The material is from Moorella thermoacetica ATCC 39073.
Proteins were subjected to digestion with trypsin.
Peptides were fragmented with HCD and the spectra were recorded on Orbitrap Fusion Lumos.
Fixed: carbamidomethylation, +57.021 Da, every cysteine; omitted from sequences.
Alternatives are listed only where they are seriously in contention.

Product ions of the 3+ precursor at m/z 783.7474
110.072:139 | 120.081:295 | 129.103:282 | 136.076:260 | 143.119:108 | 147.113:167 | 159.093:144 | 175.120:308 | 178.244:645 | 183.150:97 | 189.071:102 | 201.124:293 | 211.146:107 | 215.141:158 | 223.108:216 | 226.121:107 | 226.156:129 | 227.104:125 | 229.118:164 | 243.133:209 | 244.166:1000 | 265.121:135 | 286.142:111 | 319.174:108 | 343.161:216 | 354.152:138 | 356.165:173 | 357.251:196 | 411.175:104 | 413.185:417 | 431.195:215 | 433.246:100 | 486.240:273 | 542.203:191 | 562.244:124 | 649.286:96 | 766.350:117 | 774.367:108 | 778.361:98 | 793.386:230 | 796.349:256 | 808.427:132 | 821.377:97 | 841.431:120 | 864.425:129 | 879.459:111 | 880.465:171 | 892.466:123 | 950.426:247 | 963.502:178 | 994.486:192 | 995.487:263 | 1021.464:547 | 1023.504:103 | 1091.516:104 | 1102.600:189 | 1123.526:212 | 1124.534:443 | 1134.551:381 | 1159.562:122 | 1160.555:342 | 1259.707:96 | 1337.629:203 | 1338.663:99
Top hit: KEFEDFPGAILGTTNCVLIPK
ID confidence: good, 90%
Modified residues: only the fixed ones; Molecular formula: C107H169N25O32S; Monoisotopic mass: 2348.2086 Da; Precursor mass error: +5.0 ppm; Explained intensity: 30%; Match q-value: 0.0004; Precursor neutral mass: 2348.220 Da; Order not shown by the fragments: K1-D5, P7-G8, G12-L18
Ion assignments: 244.166 -> y2, 1021.464 -> b9, 1134.551 -> b10, 120.081 -> Imm-F, 129.103 -> y1-H2O, 796.349 -> b6, 950.426 -> b8, 357.251 -> y3, 1102.600 -> y10, 147.113 -> y1, 226.156 -> y2-H2O, 226.121 -> internal PGA, 649.286 -> b5
Apparently also in the isolation window: DLGGVEDAYEEVLR/2 at m/z 782.88, with 175.120 -> y1, 229.118 -> b2, 286.142 -> b3, 343.161 -> b4, 808.427 -> y6, 879.459 -> y7, 994.486 -> y8, 1123.526 -> y9